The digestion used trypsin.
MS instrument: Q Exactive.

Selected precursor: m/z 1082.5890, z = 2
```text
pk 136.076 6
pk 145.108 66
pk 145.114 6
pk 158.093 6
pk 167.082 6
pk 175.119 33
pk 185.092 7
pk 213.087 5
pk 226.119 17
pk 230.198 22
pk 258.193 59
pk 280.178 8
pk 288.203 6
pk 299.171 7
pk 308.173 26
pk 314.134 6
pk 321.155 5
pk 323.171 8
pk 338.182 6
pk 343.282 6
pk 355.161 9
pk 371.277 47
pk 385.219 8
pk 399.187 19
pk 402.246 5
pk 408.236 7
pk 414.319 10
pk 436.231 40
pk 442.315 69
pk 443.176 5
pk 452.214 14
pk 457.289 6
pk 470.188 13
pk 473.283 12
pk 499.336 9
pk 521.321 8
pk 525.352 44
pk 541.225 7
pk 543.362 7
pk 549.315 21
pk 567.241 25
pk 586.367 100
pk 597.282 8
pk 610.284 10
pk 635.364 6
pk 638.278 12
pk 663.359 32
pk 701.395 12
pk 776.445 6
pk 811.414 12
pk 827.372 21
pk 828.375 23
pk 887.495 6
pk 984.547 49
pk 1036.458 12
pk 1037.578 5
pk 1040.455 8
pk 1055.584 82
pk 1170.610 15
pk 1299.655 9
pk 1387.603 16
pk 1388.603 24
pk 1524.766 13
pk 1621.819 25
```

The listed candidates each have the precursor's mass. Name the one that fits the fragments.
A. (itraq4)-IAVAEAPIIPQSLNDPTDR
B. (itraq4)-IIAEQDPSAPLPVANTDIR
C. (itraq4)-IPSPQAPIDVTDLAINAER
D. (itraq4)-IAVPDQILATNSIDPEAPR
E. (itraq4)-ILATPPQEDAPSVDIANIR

Option E: (itraq4)-ILATPPQEDAPSVDIANIR. The counts of b and y ions that match are 3 for A, 5 for B, 2 for C, 3 for D and 18 for E.

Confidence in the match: 0.99
Peak assignments: 175.119 -> y1 +R | 288.203 -> y2 +I | 402.246 -> y3 +N | 473.283 -> y4 +A | 586.367 -> y5 +I | 701.395 -> y6 +D | 887.495 -> y8 +SV | 984.547 -> y9 +P | 1055.584 -> y10 +A | 1170.610 -> y11 +D | 1299.655 -> y12 +E | 1524.766 -> y14 +PQ | 1621.819 -> y15 +P | 811.414 -> y15++ | 258.193 -> b1 +(itraq4)-I | 371.277 -> b2 +L | 442.315 -> b3 +A | 543.362 -> b4 +T | 158.093 -> y1-NH3 | 385.219 -> y3-NH3 | 1037.578 -> y10-H2O | 525.352 -> b4-H2O | 230.198 -> a1 | 343.282 -> a2 | 414.319 -> a3 | 167.082 -> int PS-H2O | 185.092 -> int PS | 226.119 -> int PQ | 299.171 -> int IAN | 323.171 -> int PPQ | 355.161 -> int PQE | 399.187 -> int PSVD | 452.214 -> int PPQE | 470.188 -> int PQED | 541.225 -> int PQEDA | 567.241 -> int PPQED | 638.278 -> int PPQEDA | 145.108 -> whole tag